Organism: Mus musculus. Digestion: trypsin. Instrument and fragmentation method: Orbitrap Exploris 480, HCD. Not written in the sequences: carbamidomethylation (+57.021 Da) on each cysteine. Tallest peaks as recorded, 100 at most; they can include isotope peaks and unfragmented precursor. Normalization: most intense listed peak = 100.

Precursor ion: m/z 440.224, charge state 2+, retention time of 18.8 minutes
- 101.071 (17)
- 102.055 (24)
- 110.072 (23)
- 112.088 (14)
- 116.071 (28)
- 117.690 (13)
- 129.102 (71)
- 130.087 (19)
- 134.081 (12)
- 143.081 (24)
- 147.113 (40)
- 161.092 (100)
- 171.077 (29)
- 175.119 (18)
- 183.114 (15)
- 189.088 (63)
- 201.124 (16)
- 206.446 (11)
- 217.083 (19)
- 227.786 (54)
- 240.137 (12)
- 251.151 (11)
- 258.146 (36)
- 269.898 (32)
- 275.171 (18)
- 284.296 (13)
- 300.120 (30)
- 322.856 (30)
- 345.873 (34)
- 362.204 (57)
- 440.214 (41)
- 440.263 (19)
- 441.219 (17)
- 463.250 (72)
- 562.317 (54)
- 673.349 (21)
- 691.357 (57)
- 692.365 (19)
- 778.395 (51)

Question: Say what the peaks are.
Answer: immonium Q (101.071); immonium E (102.055); y1-H2O (129.102); y1-NH3 (130.087); y1 (147.113); a2 (161.092); b2-H2O (171.077); int VT-H2O (183.114); b2 (189.088); int VT (201.124); int SE (217.083); y2-NH3 (258.146); y2 (275.171); b3-H2O (300.120); y3 (362.204); y4 (463.250); y5 (562.317); y6-H2O (673.349); y6 (691.357); y6 isotope (692.365); y7 (778.395)

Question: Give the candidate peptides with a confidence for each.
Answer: {"TSEVTSQK": "high, 99%"}

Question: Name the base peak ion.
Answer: That's a2 at m/z 161.092, in other words the first 2 residues (TS), charge 1+, minus CO.